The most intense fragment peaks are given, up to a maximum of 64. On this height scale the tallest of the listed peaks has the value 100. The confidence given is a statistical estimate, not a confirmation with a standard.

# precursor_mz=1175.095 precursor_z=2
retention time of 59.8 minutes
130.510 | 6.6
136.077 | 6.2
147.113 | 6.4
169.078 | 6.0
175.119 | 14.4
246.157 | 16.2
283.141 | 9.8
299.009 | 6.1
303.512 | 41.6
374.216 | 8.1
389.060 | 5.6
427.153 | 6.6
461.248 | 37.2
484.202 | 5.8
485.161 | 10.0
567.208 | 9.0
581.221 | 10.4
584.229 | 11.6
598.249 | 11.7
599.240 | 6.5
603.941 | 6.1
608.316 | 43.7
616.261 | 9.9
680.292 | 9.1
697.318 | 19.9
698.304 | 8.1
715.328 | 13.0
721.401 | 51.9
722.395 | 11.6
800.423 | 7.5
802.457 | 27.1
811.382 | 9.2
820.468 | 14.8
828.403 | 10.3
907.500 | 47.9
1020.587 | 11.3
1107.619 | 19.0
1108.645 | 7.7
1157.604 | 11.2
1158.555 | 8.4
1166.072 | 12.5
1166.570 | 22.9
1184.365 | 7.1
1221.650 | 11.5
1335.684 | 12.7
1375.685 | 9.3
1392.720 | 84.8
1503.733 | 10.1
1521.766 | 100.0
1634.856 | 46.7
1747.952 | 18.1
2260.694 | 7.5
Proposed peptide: VNDDGTLIEGNNSLSVLFSQAR (confidence 0.99)
Molecular formula: C99H161N29O37
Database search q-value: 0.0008
From protein: Flagellar hook-associated protein 1 (flgK, A0ABT6TVU5)
Neutral mass: 2348.175 Da
Annotated peaks:
* 1521.766 = y14
* 1392.720 = y13
* 721.401 = y6
* 907.500 = y8
* 1634.856 = y15
* 608.316 = y5
* 461.248 = y4
* 802.457 = y7-H2O
* 1166.570 = prec-NH3++
* 697.318 = b7-H2O
* 1107.619 = y10
* 1747.952 = y16
* 246.157 = y2
* 820.468 = y7
* 175.119 = y1
* 715.328 = b7
* 584.229 = b6-H2O
* 1221.650 = y11
* 1020.587 = y9
* 828.403 = b8
* 811.382 = b8-NH3
* 698.304 = b7-NH3
* 374.216 = y3

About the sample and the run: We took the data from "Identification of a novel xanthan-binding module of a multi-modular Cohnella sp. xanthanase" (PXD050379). Sample from Cohnella sp. Sample conditions: strain: 56 VKM B-36720; genome: JAZDQE000000000; material: culture supernatant (secretome); extract: in-gel tryptic digest. Cleaved with trypsin. Instrument: Q Exactive HF; fragmentation: HCD.